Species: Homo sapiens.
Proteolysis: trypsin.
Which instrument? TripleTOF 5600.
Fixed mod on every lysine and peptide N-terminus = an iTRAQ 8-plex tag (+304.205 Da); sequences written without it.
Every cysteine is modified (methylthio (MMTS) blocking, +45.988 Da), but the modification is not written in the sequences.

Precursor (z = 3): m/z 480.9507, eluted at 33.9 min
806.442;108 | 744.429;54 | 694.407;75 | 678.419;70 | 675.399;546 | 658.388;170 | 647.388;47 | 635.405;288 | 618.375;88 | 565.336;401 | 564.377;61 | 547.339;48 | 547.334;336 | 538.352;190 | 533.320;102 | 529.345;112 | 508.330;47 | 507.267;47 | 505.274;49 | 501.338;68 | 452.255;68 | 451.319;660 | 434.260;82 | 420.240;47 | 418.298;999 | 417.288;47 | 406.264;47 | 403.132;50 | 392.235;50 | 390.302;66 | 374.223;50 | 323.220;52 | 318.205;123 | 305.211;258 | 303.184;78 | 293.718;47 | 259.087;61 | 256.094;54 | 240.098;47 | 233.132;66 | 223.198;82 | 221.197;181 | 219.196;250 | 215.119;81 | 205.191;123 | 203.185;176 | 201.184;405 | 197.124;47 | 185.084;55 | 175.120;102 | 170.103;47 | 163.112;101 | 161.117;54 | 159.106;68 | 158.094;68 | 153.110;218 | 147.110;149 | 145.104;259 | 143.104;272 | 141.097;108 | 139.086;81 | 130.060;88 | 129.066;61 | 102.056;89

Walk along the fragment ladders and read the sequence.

The 3+ precursor ion, m/z 480.9507, has neutral mass 1439.830 Da.

Beginning at water plus a proton (19.018), read the y ions from the C-terminus:
y1 451.319: +432.301 = K(+304.21)
y2 538.352: +87.033 = S
y3 635.405: +97.053 = P
Whole peptide (MH+) minus the last y ion: 805.43 = a gap that this step does not resolve

We read the b series from the N-terminus, starting from a proton (1.007):
b1 418.298: +417.291 = L/I with the terminal +304.21
b2 547.339: +129.041 = E
b3 675.399: +128.060 = Q
b4 806.442: +131.043 = M
The last b ion falls 616.38 short of MH+ minus water, which corresponds to a gap that this step does not resolve

Match: LEQMPSK, calculated mass 1439.827 Da. Telling L from I takes more than these masses.

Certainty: confident, 99%
What each peak is: 418.298 -> b1; 451.319 -> y1; 675.399 -> b3; 635.405 -> y3; 305.211 -> tag ion; 538.352 -> y2; 318.205 -> y3^2+; 806.442 -> b4; 102.056 -> E immonium; 618.375 -> y3-NH3; 390.302 -> a1; 547.339 -> b2